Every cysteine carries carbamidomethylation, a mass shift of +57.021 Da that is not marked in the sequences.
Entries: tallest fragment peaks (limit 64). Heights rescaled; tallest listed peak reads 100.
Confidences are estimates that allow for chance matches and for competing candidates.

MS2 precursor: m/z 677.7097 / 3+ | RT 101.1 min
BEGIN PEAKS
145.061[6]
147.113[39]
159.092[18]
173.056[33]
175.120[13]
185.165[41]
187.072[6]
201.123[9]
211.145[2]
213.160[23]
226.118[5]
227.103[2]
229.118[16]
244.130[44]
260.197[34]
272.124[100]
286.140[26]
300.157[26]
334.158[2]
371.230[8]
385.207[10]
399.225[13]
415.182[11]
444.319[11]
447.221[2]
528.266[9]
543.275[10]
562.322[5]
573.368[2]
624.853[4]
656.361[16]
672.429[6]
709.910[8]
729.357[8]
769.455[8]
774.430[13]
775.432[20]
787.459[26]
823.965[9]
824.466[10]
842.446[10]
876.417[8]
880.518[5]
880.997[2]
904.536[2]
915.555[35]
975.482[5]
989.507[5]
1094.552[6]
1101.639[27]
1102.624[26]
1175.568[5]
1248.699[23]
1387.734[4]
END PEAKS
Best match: DGVLVEGLFWKDVEALIK (0.99)
PTMs: none
Precursor mass error: -0.8 ppm
Intensity explained: 79%
Bonds covered: 14 of 17
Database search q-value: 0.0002
Stretches of unproven order: D1-G2, G7-L8, A15-L16
What each peak is:
- b3, 272.124
- a3, 244.130
- int(VL-CO), 185.165
- y1, 147.113
- y8, 915.555
- y2, 260.197
- b2, 173.056
- y9, 1101.639
- y7, 787.459
- int(EGL), 300.157
- int(VEG), 286.140
- int(VL), 213.160
- y10, 1248.699
- imm W, 159.092
- int(VE), 229.118
- y13²⁺, 774.430
- int(LVEG), 399.225
- y4, 444.319
- int(DVEA), 415.182
- b4, 385.207
- y14²⁺ isotope, 824.466
- y14²⁺, 823.965
- int(VE-CO), 201.123
- y12²⁺, 709.910
- y7-H2O, 769.455
- int(EG), 187.072
- a2, 145.061
- y6, 672.429
- y15²⁺, 880.518
- y10²⁺, 624.853
- y5, 573.368
- int(FW), 334.158

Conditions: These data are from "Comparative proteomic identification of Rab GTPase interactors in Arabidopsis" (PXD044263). Sample organism: Arabidopsis thaliana. Recorded for this sample: strain: Col-0; material: roots; treatment: naphthyl acetic acid; dose: 5 µM; time: 3 days after treatment (17 days growth); medium: 0.3x Murashige and Skoog, 1% sucrose, liquid; extract: anti-GFP co-immunoprecipitation of crosslinked microsomes. Digest: trypsin. MS used: Q Exactive.